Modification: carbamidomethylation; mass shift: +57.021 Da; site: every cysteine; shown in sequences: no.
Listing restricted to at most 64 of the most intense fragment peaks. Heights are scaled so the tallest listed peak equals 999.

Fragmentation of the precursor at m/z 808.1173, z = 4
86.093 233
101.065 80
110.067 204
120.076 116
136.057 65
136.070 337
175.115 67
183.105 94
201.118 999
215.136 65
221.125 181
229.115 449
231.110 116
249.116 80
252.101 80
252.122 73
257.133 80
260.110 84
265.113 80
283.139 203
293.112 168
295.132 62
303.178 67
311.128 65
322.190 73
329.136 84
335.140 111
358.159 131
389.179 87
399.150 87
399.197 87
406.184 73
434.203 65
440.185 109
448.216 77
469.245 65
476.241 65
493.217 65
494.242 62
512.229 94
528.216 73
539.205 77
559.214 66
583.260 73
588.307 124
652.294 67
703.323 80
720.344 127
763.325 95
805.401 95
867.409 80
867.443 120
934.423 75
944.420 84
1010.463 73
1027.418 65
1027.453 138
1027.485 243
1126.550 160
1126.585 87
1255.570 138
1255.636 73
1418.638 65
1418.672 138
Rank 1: DLELGGHM[+15.9949]ASYQSSATFYEVCFNHFFR
Conf.: probable
Mods: oxidation on M8
Calculated mass: 3228.4070 Da
Error: +10.3 ppm
Share of listed intensity explained: 19%
Cleavages seen: 8 of 26
Observed mass: 3228.440 Da
Peak annotations: 229.12 b2 | 322.19 y2 | 358.16 b3 | 588.31 y4-H2O | 703.32 y5-NH3 | 720.34 y5 | 867.44 y6 | 1027.45 b10 | 1255.57 y9 | 1418.64 y10

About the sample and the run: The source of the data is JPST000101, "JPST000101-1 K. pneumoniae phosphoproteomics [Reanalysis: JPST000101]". The sample was prepared from Klebsiella pneumoniae. Conditions of this sample: extract: phosphopeptide enrichment. Proteins were subjected to digestion with trypsin. Recorded on TripleTOF 5600.